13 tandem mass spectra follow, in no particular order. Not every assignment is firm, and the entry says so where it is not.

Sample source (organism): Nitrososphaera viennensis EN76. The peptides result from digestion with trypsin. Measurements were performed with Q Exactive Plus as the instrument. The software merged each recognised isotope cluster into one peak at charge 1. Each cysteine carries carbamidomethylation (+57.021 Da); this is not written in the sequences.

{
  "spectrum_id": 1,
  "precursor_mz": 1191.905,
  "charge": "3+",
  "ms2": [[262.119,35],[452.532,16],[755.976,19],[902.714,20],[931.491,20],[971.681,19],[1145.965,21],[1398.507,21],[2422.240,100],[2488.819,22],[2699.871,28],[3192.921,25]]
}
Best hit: GGFIAWSIMGDPNASLPTPEPVYYRPM[+15.9949]FGAMGK
ID confidence: 0.20
Next best: GGFIAWSIM[+15.9949]GDPNASLPTPEPVYYRPMFGAMGK, 0.20; GGFIAWSIMGDPNASLPTPEPVYYRPMFGAM[+15.9949]GK, 0.20; another sequence or form, 0.40
Neutral mass: 3572.693 Da
Peak labels, assuming the first: b3 at 262.119

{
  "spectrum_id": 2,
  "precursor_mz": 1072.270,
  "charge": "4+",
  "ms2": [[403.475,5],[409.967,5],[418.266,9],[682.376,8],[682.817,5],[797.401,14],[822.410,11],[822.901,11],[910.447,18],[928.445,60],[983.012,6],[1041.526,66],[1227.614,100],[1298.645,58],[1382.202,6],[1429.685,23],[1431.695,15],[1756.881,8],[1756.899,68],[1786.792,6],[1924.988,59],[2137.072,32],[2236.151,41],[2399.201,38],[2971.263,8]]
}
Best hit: RYAYGIADIIGPHTDIPAPDVYTGGNEMAWIMDTYSALK
ID confidence: 0.90
PTMs: none | Backbone bonds with an ion: 15 of 38 | Neutral mass: 4285.051 Da | Stretches of unproven order: R1-D8, I9-D15, P17-A18, P19-D20, T23-E27, T34-Y35, S36-K39
Peak labels: y4 at 418.266; y6 at 682.376; y7 at 797.401; b15++ at 822.410; b8 at 910.447; y8 at 928.445; y9 at 1041.526; y10 at 1227.614; y11 at 1298.645; y12 at 1429.685; b16 at 1756.899; b18 at 1924.988; b20 at 2137.072; b21 at 2236.151; b22 at 2399.201

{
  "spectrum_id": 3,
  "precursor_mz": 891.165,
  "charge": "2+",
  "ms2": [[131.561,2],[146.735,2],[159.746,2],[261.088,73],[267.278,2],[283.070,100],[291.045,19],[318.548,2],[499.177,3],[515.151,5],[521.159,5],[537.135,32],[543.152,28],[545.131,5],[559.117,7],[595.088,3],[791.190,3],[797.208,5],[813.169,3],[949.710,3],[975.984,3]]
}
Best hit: unidentified
Neutral mass: 1780.315 Da

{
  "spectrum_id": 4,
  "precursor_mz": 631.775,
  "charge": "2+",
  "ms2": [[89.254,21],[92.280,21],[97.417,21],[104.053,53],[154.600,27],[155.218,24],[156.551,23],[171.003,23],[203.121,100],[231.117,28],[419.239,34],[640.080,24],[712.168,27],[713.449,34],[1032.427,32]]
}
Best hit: MVMTDGNAMHR
ID confidence: 0.40
Next best: another sequence or form, 0.60
Neutral mass: 1261.535 Da
Peak labels: M immonium at 104.053; a2 at 203.121; b2 at 231.117; y9 at 1032.427

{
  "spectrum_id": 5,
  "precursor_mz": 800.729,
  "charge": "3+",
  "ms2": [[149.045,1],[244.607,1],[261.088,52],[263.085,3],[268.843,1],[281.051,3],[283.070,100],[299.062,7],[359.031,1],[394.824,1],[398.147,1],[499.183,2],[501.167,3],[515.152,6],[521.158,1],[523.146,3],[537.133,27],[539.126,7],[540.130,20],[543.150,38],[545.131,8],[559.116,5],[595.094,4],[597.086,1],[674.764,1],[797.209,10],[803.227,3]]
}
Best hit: unassigned
Neutral mass: 2399.165 Da

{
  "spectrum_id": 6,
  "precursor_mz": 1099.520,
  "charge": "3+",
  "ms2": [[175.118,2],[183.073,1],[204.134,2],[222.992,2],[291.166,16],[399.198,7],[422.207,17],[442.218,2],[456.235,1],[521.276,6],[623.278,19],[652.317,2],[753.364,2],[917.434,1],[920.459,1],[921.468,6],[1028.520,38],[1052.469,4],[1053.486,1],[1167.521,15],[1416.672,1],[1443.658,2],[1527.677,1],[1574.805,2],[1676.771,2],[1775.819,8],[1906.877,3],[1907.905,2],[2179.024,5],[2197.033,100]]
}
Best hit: no peptide assigned
Neutral mass: 3295.538 Da

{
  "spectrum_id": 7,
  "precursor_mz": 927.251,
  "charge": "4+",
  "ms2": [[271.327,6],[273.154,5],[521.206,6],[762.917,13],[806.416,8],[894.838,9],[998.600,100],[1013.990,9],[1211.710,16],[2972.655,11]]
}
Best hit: [+42.0106]-KTPHIADMRPGGTYVMLDLDKIGGVPVIMNALLK
ID confidence: 0.50
Next best: another sequence or form, 0.50
Neutral mass: 3704.975 Da
Peak labels: y9 at 998.600; y12 at 1211.710

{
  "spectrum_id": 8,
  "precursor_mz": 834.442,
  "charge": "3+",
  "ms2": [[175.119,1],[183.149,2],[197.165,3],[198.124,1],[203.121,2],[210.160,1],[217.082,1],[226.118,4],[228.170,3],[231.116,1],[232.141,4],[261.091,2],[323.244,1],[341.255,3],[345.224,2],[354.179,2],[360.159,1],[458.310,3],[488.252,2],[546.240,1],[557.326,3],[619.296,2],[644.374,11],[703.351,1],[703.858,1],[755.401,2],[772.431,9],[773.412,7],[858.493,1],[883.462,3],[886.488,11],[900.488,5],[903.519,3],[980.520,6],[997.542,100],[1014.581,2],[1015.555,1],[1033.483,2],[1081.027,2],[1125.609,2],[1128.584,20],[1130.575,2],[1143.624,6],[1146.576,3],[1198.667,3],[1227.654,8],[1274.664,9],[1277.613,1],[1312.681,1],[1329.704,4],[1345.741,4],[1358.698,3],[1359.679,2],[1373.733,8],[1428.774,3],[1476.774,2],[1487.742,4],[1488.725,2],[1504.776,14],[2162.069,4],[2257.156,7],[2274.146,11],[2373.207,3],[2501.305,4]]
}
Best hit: KLTIDSNNGRFNGTPISNNIVAR
ID confidence: 0.70
Next best: another sequence or form, 0.30
Neutral mass: 2500.304 Da
Peak labels: y1 at 175.119; y3 at 345.224; y4 at 458.310; b7-NH3 at 755.401; b7 at 772.431; y7 at 773.412; b21++ at 1128.584; y21++ at 1130.575; y22 at 2373.207; parent at 2501.305

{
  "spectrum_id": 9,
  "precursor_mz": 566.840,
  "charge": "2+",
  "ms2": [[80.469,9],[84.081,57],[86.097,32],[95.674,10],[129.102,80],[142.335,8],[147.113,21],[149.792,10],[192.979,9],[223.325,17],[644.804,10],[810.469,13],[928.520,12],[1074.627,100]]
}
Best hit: KVLLAAFNEK
ID confidence: 0.60
Next best: another sequence or form, 0.40
Neutral mass: 1131.665 Da
Peak labels: K-NH3 immonium at 84.081; L/I immonium at 86.097; y1-H2O at 129.102; y1 at 147.113

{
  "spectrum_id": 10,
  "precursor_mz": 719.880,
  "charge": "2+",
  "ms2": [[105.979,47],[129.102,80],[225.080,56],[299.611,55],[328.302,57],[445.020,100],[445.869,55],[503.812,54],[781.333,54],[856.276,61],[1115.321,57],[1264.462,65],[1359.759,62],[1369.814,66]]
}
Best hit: KLTDDYGKETLR
ID confidence: 0.35
Next best: another sequence or form, 0.65
Neutral mass: 1437.745 Da
Peak labels: none

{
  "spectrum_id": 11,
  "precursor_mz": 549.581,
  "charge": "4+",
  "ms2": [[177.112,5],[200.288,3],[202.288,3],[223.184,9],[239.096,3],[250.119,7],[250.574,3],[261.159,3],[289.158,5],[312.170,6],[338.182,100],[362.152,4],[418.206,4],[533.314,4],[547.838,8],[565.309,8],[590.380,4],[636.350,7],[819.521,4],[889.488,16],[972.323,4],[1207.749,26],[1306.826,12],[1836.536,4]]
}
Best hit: unidentified
Neutral mass: 2194.295 Da

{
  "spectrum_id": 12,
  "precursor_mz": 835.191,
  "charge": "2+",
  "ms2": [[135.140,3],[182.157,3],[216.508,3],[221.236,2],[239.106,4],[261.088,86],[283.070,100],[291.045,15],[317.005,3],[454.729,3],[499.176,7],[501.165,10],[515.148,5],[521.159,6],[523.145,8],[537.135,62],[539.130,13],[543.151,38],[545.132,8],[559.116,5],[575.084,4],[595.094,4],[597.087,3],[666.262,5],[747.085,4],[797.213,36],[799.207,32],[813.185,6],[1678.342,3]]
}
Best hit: not identified
Neutral mass: 1668.367 Da

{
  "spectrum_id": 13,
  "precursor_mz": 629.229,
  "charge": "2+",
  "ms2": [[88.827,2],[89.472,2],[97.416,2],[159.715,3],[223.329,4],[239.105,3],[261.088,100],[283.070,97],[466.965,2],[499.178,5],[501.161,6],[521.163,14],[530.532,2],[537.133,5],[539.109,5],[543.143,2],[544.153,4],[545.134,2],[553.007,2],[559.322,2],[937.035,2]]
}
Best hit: unknown
Neutral mass: 1256.443 Da